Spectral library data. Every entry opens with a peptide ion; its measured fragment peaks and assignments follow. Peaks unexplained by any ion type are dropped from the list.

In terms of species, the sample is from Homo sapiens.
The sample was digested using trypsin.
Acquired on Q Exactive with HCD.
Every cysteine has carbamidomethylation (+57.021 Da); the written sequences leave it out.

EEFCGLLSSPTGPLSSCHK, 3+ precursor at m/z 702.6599
171.112 266 internal GL
199.107 114 internal PT
218.059 216 internal CG
231.097 450 a2
241.081 252 b2-H2O
259.091 444 b2
284.170 166 y2
308.104 148 internal FC
331.143 484 internal CGL
365.126 195 internal FCG
388.149 267 b3-H2O
414.705 195 y7 2+
443.218 172 y8 2+
444.204 132 y3
478.213 116 internal FCGL
484.733 79 y9-H2O 2+
493.739 111 y9 2+
531.233 262 y4
533.263 103 y10-H2O 2+
542.265 730 y10 2+
576.774 103 y11-H2O 2+
585.780 252 y11 2+
600.255 95 y5-H2O
605.203 166 b5-H2O
618.264 671 y5
685.838 112 y13 2+
718.283 80 b6-H2O
731.346 236 y6
736.294 124 b6
770.897 90 y15 2+
810.391 82 y7-H2O
828.402 629 y7
885.422 875 y8
968.466 93 y9-H2O
986.469 559 y9
1065.513 188 y10-H2O
1083.522 999 y10
1170.556 285 y11
1239.577 99 y12-H2O
1257.589 456 y12
1370.661 143 y13
Certainty: very strong, 99%

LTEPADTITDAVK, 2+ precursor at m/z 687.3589
102.055 118 E immonium
129.102 121 y1-H2O
130.086 103 y1-NH3
147.112 164 y1
187.143 203 a2
197.128 999 b2-H2O
215.138 327 b2
246.180 59 y2
284.122 137 internal PAD
288.116 80 internal ADT
317.217 94 y3
326.169 162 b3-H2O
385.171 94 internal PADT
515.772 265 y10 2+
533.291 250 y5
646.375 108 y6
747.424 167 y7
862.447 274 y8
933.487 223 y9
1030.537 496 y10
Certainty: very strong, 99%

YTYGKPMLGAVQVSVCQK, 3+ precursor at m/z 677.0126
147.112 132 y1
228.133 214 internal GAV
237.122 521 a2
247.107 124 b2-H2O
257.159 127 y2-H2O
258.143 235 y2-NH3
265.117 291 b2
275.170 135 y2
349.187 148 internal YGK
415.712 179 y7-H2O 2+
418.176 143 y3-NH3
435.200 743 y3
534.267 249 y4
621.299 999 y5
720.368 772 y6
831.400 477 y7-NH3
848.423 436 y7
1011.496 165 b9
1075.555 189 y10
1082.530 464 b10
1181.590 139 b11
Certainty: very strong, 99%

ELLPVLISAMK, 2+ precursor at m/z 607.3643
84.044 71 E-H2O immonium
84.081 77 K-NH3 immonium
86.097 619 L/I immonium
102.055 54 a1
104.053 50 M immonium
129.102 81 y1-H2O
130.086 75 y1-NH3
147.112 110 y1
169.133 344 internal PV-CO
197.128 520 internal PV
199.180 58 internal LL-CO
201.123 57 internal IS
215.138 999 a2
225.124 131 b2-H2O
227.175 45 internal LL
243.133 527 b2
278.152 83 y2
310.212 280 internal LPV
349.188 49 y3
423.293 80 internal LLPV
429.757 181 y8 2+
436.219 246 y4
549.306 167 y5
581.365 49 internal PVLISA
662.389 328 y6
761.466 134 y7
858.510 463 y8
971.590 53 y9
Certainty: very strong, 99%